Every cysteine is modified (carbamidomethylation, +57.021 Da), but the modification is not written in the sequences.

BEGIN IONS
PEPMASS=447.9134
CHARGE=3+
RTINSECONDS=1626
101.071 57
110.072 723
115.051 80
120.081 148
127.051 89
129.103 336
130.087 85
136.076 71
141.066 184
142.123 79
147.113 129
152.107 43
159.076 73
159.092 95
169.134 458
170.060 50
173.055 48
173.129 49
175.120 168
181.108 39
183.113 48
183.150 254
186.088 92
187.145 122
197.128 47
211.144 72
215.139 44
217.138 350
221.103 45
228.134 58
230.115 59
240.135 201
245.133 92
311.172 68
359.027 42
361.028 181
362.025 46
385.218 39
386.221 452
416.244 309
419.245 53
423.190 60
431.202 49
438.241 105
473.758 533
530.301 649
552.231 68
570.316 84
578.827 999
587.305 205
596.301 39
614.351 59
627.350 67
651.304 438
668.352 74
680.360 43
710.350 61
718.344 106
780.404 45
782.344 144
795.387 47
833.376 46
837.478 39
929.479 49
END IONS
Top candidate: GGAPLDTSRVNVR
Reliability: 0.99
Calculated mass: 1340.7161 Da; Backbone bonds with an ion: 6 of 12; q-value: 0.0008; Protein match: Myosin-binding protein C, fast-type (Mybpc2, Q5XKE0); Protein positions: 872-884; Precursor neutral mass: 1340.718 Da
Interpreted peaks:
175.120,y1 +R
416.244,y7^2
473.758,y8^2 +D
530.301,y9^2 +L
578.827,y10^2 +P
386.221,y10^3
614.351,y11^2 +A
115.051,b2 +GG
186.088,b3 +A
929.479,y8-NH3
570.316,y10-NH3^2

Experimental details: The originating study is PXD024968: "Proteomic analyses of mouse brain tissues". Species of origin: Mus musculus. Peptides were produced with trypsin as the protease. Fragmentation: HCD; instrument: Q Exactive HF.